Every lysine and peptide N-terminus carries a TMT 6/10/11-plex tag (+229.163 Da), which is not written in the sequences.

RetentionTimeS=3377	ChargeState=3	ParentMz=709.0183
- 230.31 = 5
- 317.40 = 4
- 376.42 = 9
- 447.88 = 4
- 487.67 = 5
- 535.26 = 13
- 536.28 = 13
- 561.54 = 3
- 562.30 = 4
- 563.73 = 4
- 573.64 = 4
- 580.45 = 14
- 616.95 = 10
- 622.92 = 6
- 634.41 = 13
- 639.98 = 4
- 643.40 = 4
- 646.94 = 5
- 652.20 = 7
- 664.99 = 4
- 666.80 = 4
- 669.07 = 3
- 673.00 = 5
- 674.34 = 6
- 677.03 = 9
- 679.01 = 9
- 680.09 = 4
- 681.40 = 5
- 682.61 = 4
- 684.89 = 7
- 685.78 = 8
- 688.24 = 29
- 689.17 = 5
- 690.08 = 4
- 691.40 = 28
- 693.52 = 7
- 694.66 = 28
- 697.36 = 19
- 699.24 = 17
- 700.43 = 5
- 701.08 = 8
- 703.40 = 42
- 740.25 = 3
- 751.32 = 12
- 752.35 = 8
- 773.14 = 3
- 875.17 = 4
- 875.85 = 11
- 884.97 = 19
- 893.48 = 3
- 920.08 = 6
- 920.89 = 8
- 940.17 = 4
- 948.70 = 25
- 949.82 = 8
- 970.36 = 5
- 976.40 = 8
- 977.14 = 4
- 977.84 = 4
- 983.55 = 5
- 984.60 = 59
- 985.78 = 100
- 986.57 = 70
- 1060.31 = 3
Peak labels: nothing assigned
Peptide call: unknown
Precursor neutral mass: 2124.033 Da

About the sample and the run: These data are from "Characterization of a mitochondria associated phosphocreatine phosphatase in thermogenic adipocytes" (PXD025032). Species: Mus musculus. Digestion protease: trypsin. These are CID spectra acquired on Orbitrap Fusion Lumos. Fragments were measured at unit resolution, so match them within 0.5 m/z.